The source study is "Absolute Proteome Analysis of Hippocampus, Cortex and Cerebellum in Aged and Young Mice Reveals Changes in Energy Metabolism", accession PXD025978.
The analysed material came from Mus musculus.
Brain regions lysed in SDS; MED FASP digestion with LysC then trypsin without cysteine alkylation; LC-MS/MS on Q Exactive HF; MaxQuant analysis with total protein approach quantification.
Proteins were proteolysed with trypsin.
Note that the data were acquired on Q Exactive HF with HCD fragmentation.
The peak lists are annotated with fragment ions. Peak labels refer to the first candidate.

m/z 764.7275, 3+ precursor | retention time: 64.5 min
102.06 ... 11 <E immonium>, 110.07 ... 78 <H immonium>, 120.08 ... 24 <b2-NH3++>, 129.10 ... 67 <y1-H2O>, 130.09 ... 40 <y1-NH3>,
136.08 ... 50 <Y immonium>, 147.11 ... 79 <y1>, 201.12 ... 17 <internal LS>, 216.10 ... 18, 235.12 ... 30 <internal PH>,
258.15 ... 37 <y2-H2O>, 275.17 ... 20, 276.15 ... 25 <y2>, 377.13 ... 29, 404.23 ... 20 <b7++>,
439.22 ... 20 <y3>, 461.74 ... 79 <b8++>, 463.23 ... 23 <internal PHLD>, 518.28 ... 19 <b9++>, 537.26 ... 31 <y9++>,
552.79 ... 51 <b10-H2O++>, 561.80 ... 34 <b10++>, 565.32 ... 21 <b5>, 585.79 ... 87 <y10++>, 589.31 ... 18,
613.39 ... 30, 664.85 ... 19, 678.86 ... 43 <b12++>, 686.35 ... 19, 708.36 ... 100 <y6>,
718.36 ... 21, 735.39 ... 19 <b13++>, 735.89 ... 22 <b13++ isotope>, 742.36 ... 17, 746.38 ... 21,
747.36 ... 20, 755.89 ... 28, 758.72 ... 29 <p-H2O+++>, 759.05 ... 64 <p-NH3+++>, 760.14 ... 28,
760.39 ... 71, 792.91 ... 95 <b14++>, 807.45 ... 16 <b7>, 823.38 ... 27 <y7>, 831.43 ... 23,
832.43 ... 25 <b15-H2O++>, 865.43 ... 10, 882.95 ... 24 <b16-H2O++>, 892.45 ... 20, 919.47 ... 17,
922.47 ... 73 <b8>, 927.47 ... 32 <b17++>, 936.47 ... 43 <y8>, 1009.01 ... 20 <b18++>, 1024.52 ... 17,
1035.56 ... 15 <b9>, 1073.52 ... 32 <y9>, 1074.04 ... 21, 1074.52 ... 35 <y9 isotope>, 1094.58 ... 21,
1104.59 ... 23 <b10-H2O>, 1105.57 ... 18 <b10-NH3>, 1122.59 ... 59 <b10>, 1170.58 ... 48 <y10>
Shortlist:
1. RVATHLEDLSPHLDPTAYEK | 0.99
Modifications: none | Formula: C101H158N28O33 | Precursor mass error: +2.6 ppm | Explained intensity: 78% | Protein match: Nesprin-1 (Syne1, Q6ZWR6) | Position in protein: 4832-4851